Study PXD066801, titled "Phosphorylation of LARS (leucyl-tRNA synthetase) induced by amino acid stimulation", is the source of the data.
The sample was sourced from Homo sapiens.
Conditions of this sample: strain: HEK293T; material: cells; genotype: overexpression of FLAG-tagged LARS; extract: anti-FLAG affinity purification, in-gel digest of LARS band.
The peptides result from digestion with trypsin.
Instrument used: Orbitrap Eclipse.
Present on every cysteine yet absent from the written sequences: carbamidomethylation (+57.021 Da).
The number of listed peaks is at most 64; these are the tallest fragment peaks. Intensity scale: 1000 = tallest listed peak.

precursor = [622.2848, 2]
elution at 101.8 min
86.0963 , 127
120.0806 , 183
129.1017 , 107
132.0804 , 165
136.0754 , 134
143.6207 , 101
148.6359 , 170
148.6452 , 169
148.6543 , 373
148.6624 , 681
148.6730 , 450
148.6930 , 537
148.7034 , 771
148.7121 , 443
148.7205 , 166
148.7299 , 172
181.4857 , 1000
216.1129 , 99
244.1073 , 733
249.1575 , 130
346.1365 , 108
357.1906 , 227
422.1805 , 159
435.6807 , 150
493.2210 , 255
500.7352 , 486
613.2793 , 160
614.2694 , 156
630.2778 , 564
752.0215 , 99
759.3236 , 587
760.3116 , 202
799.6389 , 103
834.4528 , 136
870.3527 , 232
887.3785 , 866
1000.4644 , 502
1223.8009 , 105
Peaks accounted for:
| m/z | ion |
|---|---|
| 86.0963 | imm(L/I) |
| 216.1129 | a2 |
| 244.1073 | b2 |
| 357.1906 | b3 |
| 422.1805 | y3 |
| 435.6807 | y7-NH3++ |
| 493.2210 | y4 |
| 500.7352 | y8++ |
| 613.2793 | prec-H2O++ |
| 630.2778 | y5 |
| 759.3236 | y6 |
| 870.3527 | y7-NH3 |
| 887.3785 | y7 |
| 1000.4644 | y8 |
Call: GWLQEHACSR
Posterior probability: 99%
Elemental formula: C52H78N18O16S | Theoretical neutral mass: 1242.5564 Da | Error: -1.1 ppm | Intensity explained: 44% | Bonds covered: 6 of 9 | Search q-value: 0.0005 | Protein match: Leucine--tRNA ligase, cytoplasmic (LARS1, Q9P2J5) | Taxon: Homo sapiens | Observed mass: 1242.555 Da